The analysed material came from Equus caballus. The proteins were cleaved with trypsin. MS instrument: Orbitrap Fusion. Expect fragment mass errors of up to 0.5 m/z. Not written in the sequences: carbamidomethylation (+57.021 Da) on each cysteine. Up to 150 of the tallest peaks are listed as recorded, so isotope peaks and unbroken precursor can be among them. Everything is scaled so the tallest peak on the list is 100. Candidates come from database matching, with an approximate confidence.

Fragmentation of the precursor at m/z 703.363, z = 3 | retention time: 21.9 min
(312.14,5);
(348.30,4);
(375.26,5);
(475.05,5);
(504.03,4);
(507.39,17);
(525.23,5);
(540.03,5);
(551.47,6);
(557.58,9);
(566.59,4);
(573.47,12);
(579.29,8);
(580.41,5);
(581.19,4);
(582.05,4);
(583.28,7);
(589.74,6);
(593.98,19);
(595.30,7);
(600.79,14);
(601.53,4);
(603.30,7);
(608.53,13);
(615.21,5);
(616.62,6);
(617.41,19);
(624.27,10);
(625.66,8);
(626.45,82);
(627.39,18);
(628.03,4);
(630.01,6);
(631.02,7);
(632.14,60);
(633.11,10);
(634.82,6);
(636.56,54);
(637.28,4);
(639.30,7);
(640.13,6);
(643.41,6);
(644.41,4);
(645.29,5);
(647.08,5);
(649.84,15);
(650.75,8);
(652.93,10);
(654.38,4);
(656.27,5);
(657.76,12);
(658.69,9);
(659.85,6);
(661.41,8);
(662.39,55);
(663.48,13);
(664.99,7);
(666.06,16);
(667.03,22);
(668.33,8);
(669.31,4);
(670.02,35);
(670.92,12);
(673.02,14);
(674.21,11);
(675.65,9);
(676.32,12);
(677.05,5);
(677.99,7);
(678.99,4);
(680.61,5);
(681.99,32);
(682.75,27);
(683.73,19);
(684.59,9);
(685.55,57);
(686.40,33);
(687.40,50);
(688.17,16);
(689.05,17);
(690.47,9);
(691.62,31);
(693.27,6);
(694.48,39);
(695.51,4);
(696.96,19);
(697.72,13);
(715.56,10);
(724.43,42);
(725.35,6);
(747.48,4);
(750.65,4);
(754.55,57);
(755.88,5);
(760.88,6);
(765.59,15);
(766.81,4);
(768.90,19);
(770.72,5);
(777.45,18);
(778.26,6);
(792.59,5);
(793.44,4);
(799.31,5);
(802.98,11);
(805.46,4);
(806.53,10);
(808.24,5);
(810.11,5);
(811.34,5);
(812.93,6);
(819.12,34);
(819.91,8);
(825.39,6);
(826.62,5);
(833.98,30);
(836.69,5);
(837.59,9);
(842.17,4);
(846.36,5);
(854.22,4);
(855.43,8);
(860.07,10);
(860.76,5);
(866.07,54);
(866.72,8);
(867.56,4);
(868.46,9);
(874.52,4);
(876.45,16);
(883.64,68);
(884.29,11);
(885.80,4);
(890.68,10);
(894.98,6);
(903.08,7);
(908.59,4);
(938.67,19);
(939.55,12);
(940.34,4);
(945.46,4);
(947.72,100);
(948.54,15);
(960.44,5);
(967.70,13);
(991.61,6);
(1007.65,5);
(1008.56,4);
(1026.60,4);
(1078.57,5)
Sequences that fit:
1. TLQEEHVAVAQLREEAER (high)
Explained intensity: 24%
Backbone bonds with an ion: 12 of 17
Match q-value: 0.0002
From protein: Plectin (PLEC, A0A9L0RSR0)
Position in protein: 1825-1842
Species: Equus caballus
Residues whose order the peaks leave open: H6-V7, Q11-E14, A16-E17
Fragment assignments: 375.26 = y3, 600.79 = y10++, 632.14 = y16+++, 636.56 = y11++, 670.02 = y17+++, 754.55 = y13++, 802.98 = b14++, 819.12 = y14++, 837.59 = b7, 883.64 = y15++, 908.59 = b8, 947.72 = y16++, 967.70 = b17++, 1007.65 = b9, 1008.56 = b9 13C, 1078.57 = b10